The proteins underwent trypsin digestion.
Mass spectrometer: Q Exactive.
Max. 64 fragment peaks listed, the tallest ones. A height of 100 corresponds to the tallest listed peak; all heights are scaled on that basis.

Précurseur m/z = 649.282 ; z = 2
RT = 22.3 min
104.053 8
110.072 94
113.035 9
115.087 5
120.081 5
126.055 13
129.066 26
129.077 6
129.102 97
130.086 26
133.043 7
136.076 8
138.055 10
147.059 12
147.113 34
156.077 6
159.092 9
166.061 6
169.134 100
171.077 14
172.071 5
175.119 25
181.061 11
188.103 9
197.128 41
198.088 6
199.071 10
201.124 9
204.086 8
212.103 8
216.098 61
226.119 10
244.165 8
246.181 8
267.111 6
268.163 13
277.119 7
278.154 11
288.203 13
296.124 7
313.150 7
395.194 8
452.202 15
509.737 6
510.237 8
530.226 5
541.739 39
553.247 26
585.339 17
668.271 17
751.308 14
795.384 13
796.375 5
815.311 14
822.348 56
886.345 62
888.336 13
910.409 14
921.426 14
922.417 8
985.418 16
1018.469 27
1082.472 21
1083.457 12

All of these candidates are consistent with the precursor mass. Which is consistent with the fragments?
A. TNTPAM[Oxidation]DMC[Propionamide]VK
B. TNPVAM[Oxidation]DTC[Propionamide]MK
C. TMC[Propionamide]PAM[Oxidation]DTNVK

It is B, TNPVAM[Oxidation]DTC[Propionamide]MK.

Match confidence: very likely
Fragment annotation: 129.102 is y1-H2O, 886.345 is y7, 216.098 is b2, 822.348 is y7-CH4SO, 541.739 is y9^2+, 147.113 is y1, 1018.469 is y9-CH4SO, 130.086 is y1-NH3, 553.247 is y4, 1082.472 is y9, 668.271 is y5, 985.418 is y8, 452.202 is y3, 751.308 is y6-CH4SO, 815.311 is y6, 278.154 is y2, 199.071 is b2-NH3, 188.103 is a2, 104.053 is immonium M, 395.194 is b4-NH3, 510.237 is y9-CH4SO^2+ 13C, 313.150 is b3, 296.124 is b3-NH3, 509.737 is y9-CH4SO^2+, 198.088 is b2-H2O, 530.226 is PVAM[Oxidation]D internal